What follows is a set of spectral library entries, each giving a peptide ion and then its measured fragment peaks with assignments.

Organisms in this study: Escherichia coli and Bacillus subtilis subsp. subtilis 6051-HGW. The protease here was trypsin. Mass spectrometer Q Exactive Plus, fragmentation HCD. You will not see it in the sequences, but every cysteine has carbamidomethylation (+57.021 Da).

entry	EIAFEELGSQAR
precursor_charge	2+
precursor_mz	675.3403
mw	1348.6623
# MZ	Rel. Int.	Annotation
96.778	0.18
100.331	0.03
102.055	0.06	a(1)
112.308	0.03
116.550	0.03
120.081	0.60	Imm-F
129.066	0.05
129.103	0.05
130.065	0.06
136.076	0.04
147.112	0.05
157.134	0.04	int(IA-CO)
159.092	0.04
162.684	0.03
163.769	0.03
175.119	0.11	y(1)
185.129	0.04	int(IA)
191.118	0.18	int(AF-CO)
197.129	0.21
198.125	0.04
215.139	1.00	a(2)
219.112	0.14	int(AF)
225.124	0.14	b(2)-H2O
226.119	0.29
243.133	0.35	b(2)
244.165	0.03
246.156	0.05	y(2)
249.123	0.03	int(FE-CO)
259.090	0.03	int(EE)
268.166	0.03
273.136	0.03
277.118	0.15	int(FE)
296.160	0.20	b(3)-H2O
299.172	0.03
314.172	0.16	b(3)
348.155	0.05	int(AFE)
352.632	0.03
353.186	0.03
374.213	0.04	y(3)
404.654	0.03
406.159	0.12	int(FEE)
415.233	0.04
443.230	0.03	b(4)-H2O
461.243	0.11	b(4)
474.001	0.03
477.198	0.04	int(AFEE)
518.268	0.70	y(5)
531.757	0.05
532.287	0.03
545.276	0.04	y(10)-H2O(2+)
545.771	0.04
554.286	0.31
631.352	0.40	y(6)
682.304	0.04
698.353	0.03
742.382	0.03	y(7)-H2O
760.393	0.49	y(7)
795.416	0.06
818.478	0.04
849.431	0.03
871.419	0.04	b(8)-H2O
882.204	0.03
882.444	0.26
889.439	0.52	b(8)
1010.497	0.03
1036.504	0.30	y(9)
1062.487	0.06
1107.545	0.50	y(10)
Match probability: 0.99

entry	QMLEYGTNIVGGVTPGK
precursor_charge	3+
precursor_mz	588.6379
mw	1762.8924
# MZ	Rel. Int.	Annotation
129.102	0.08	y(1)-H2O
136.075	0.15	Imm-Y
147.111	0.03	y(1)
159.077	0.03	int(GT)
175.119	0.04
185.164	0.06
186.123	0.04	y(2)-H2O
201.123	0.06	int(VT)
204.134	0.07	y(2)
209.235	0.03
209.672	0.03
214.118	0.04	int(VGG)
216.096	0.04	int(TN)
243.134	0.07	int(LE)
245.008	0.03
255.105	0.04
301.186	1.00	y(3)
315.170	0.05
356.163	0.07	b(3)-NH3
357.710	0.04	y(8)(2+)
402.235	0.17	y(4)
403.180	0.05
451.199	0.05
485.215	0.05
493.555	0.05
502.235	0.05	b(4)
556.363	0.04
615.345	0.96	y(7)
705.305	0.04
714.414	0.37	y(8)
805.364	0.07	b(7)-H2O
919.397	0.16	b(8)-H2O
920.388	0.14	b(8)-NH3
937.413	0.08	b(8)
1033.464	0.08	b(9)-NH3
1050.505	0.05	b(9)
1059.920	0.05
1310.109	0.05
Match probability: 0.99

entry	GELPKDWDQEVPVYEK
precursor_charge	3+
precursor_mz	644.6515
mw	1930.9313
# MZ	Rel. Int.	Annotation
133.060	0.08
136.075	0.09	Imm-Y
141.066	0.19
147.113	0.12	y(1)
159.076	0.31	a(2)
169.133	0.12	int(VP-CO)
170.044	0.03
173.129	0.02
175.118	0.02
183.149	0.09	int(LP-CO)
187.071	0.43	b(2)
197.128	0.15	int(VP)
201.123	0.10	int(EV-CO)
211.144	0.02	int(LP)
215.138	0.02	int(EL-CO)
226.083	0.02
226.154	0.14	int(PK)
227.065	0.03
229.117	0.02	int(EV)
240.133	0.03
243.133	0.03	int(EL)
244.093	0.22	int(DQ)
245.931	0.01
254.148	0.02	b(5)-H2O(2+)
258.144	0.10	y(2)-H2O
274.119	0.02	int(DW-CO)
276.154	0.11	y(2)
293.114	0.06	int(YE)
296.197	0.02	int(VPV)
300.155	0.12	b(3)
302.113	0.03	int(DW)
311.122	0.02
318.173	0.14	y(5)(2+)
341.182	0.07	int(PKD)
357.175	0.03	int(QEV)
360.192	0.10	int(PVY)
383.197	0.01
402.274	0.01
418.676	0.01
426.328	0.02
439.218	0.38	y(3)
442.219	0.03
461.236	0.01
472.207	0.02	int(DQEV)
489.232	0.11	int(PVYE)
499.268	0.02
506.740	0.03
527.264	0.02	int(PKDW)
538.288	0.09	y(4)
586.325	0.03
588.311	0.01
599.778	0.02	b(10)(2+)
617.328	0.02	y(5)-H2O
635.340	1.00	y(5)
637.358	0.02
642.287	0.21	int(PKDWD)
659.308	0.03
699.411	0.06
700.403	0.02
702.351	0.02
734.409	0.21	y(6)
753.318	0.02
755.378	0.03
768.874	0.02
770.342	0.14	int(PKDWDQ)
772.452	0.03
786.391	0.02
807.905	0.02
808.397	0.11	b(7)-H2O
816.900	0.28	y(13)(2+)
826.399	0.03
828.444	0.03
835.443	0.02
863.459	0.12	y(7)
865.417	0.10
873.433	0.05	y(14)(2+)
873.955	0.05
881.399	0.02
883.424	0.02
899.384	0.18
912.923	0.02
929.995	0.02
932.487	0.07
941.437	0.10	b(8)
958.448	0.02
974.489	0.09	y(8)-NH3
991.511	0.03	y(8)
998.463	0.08
1012.475	0.02
1045.575	0.03
1069.495	0.03	b(9)
1106.536	0.03	y(9)
1181.524	0.02	b(10)-NH3
1198.536	0.09	b(10)
1407.636	0.07	y(11)
1659.866	0.02
Match probability: 0.99

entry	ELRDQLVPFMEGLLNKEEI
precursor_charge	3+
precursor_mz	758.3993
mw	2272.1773
# MZ	Rel. Int.	Annotation
120.081	0.11	Imm-F
127.489	0.02
129.102	0.15
130.087	0.02
132.102	0.18	y(1)
136.076	0.03
143.117	0.02
197.128	0.12	int(VP)
199.181	0.02
201.123	0.02
209.091	0.02
212.067	0.02
217.134	0.20	int(PF-CO)
219.116	0.02
226.118	0.08
240.134	0.02
243.136	0.14	b(2)
245.129	0.25	int(PF)
261.090	0.06	int(ME)
261.145	0.02	y(2)
262.156	0.02
318.112	0.02	int(MEG)
354.172	0.02
357.177	0.02	int(DQL)
359.192	0.02
364.208	0.04	y(6)-H2O(2+)
369.694	0.02	b(6)-NH3(2+)
372.186	0.03	int(NKE)
375.190	0.02
376.169	0.11	int(PFM)
378.206	0.03	b(6)(2+)
387.184	0.02	int(KEE)
413.743	0.03
426.734	0.02
470.916	0.01
476.265	0.03	b(8)(2+)
485.271	0.05	int(LNKE)
501.228	0.02	int(NKEE)
505.211	0.12	int(PFME)
514.260	0.03	b(4)
518.280	0.06	y(4)
546.296	0.02
562.232	0.03	int(PFMEG)
563.818	0.02
573.762	0.02
614.316	0.10	y(5)-H2O
632.324	0.15	y(5)
642.320	0.12	b(5)
644.807	0.02
647.327	0.03
655.378	0.03
675.314	0.03	int(PFMEGL)
710.363	0.04	y(12)(2+)
727.400	0.10	y(6)-H2O
737.393	0.02	b(6)-H2O
745.396	0.09	y(6)
755.404	0.40	b(6)
766.405	0.02
784.422	0.03
788.394	0.04
808.459	0.02
826.475	0.27	a(7)
836.451	0.03	b(7)-H2O
854.473	1.00	b(7)
915.513	0.10	y(8)
927.469	0.03
998.001	0.02
1007.026	0.04	b(17)(2+)
1013.477	0.02
1030.526	0.04
1031.513	0.02
1044.532	0.02
1070.582	0.07
1071.543	0.13	b(18)(2+)
1079.438	0.02
1098.580	0.09	b(9)
1141.560	0.03
1159.578	0.02
1175.598	0.02	y(10)
1229.621	0.02	b(10)
1288.593	0.07
1415.691	0.02	b(12)
1419.703	0.06	y(12)
1528.769	0.02	b(13)
Match probability: 0.99